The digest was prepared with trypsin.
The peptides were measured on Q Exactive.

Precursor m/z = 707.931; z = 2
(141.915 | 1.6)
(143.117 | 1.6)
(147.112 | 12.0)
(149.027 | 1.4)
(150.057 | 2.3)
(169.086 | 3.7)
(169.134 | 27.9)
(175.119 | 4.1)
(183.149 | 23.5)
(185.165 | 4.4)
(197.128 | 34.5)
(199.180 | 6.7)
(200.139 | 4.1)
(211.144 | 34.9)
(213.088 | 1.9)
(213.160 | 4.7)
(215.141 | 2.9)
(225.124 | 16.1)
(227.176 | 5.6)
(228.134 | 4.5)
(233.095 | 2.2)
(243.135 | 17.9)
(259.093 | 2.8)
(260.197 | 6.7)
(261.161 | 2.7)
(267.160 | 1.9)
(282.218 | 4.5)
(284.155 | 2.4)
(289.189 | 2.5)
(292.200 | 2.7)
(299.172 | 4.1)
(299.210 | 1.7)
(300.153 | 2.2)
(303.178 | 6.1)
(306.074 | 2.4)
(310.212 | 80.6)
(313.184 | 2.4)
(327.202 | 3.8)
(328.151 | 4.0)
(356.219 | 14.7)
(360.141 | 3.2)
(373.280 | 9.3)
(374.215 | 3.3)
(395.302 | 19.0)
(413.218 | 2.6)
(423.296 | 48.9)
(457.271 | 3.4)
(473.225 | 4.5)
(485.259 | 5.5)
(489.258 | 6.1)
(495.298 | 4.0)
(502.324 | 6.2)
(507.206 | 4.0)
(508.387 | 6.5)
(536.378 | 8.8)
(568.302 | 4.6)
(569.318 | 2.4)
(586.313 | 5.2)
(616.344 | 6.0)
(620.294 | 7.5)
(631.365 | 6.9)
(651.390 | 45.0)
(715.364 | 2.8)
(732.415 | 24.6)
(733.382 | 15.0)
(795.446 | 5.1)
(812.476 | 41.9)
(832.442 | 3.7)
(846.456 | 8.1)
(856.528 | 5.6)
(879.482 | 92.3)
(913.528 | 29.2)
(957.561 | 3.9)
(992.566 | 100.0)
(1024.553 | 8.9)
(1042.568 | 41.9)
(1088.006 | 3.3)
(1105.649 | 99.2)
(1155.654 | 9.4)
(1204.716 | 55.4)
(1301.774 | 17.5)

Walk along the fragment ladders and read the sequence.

Neutral mass 1413.847 Da (precursor m/z 707.931, 2+).

y ions read from the C-terminal end; the starting point is water plus a proton (19.018):
y1 147.112: +128.094 = K
y2 260.197: +113.085 = L/I
y3 373.280: +113.083 = L/I
y4 502.324: +129.044 = E
y5 631.365: +129.041 = E
y6 732.415: +101.050 = T
y7 879.482: +147.067 = F
y8 992.566: +113.084 = L/I
y9 1105.649: +113.083 = L/I
y10 1204.716: +99.067 = V
y11 1301.774: +97.058 = P
From the final y ion to the full peptide (MH+): 113.08 = L/I

We read the b series from the N-terminus, starting from a proton (1.007):
b2 211.144: +210.137 = possibly L/I + P (order not shown)
b3 310.212: +99.068 = V
b4 423.296: +113.084 = L/I
b5 536.378: +113.082 = L/I

The matched sequence, LPVIIFTEELLK, has a theoretical mass of 1413.848 Da. The ladders do not distinguish L from I.

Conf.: 99%
Fragment ions: y1 at 147.112; int PV-CO at 169.134; a2 at 183.149; int VI-CO at 185.165; int PV at 197.128; int II-CO at 199.180; b2 at 211.144; int VI at 213.160; int EL-CO at 215.141; int EL-H2O at 225.124; int II at 227.176; int EL at 243.135; int EE at 259.093; y2 at 260.197; int IF at 261.161; a3 at 282.218; b3-H2O at 292.200; b3 at 310.212; int ELL at 356.219; int TEE at 360.141; y3 at 373.280; a4 at 395.302; b4 at 423.296; int TEEL at 473.225; int EELL at 485.259; y4 at 502.324; int FTEE at 507.206; a5 at 508.387; b5 at 536.378; y5 at 631.365; y11++ at 651.390; y6 at 732.415; y7 at 879.482; y8 at 992.566; y9 at 1105.649; y10 at 1204.716; y11 at 1301.774